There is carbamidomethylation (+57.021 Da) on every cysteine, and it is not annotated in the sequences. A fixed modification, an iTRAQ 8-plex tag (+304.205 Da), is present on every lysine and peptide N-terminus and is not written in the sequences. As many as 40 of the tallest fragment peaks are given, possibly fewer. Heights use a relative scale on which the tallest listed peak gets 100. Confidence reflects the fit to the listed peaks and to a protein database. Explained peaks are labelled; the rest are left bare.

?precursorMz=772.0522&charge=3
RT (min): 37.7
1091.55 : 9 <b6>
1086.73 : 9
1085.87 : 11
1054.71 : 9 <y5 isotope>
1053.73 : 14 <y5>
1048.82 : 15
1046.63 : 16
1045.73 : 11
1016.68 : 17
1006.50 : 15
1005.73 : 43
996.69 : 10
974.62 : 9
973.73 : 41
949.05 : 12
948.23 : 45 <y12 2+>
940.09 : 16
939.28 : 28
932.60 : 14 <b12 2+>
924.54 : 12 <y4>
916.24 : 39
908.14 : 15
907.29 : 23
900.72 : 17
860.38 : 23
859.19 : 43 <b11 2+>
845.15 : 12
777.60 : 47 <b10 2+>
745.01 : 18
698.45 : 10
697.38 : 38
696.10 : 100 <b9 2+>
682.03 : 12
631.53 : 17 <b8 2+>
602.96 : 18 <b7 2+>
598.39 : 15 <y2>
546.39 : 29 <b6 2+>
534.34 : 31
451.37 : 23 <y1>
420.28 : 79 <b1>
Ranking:
1) DQREEELGEYYM[Oxidation]K (firm, 99%)
Modifications: oxidation on M12
Molecular formula: C86[13C]14H156N24[15N]2O34S
Theoretical neutral mass: 2313.1408 Da
Error: -2.6 ppm
Explained intensity: 49%
Backbone bonds with an ion: 8 of 12
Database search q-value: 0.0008
From protein: Transcription elongation factor SPT5 (Supt5h, A0A8I5ZR84)
Protein positions: 130-142
Neutral mass: 2313.135 Da
Order not shown by the fragments: Q2-E6

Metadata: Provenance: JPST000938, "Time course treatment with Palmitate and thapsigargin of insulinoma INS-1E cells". The sample is from Rattus rattus. Proteins were cut into peptides with trypsin. Acquired on LTQ Orbitrap Velos with CID. The fragment scans are low resolution (about ±0.5 m/z).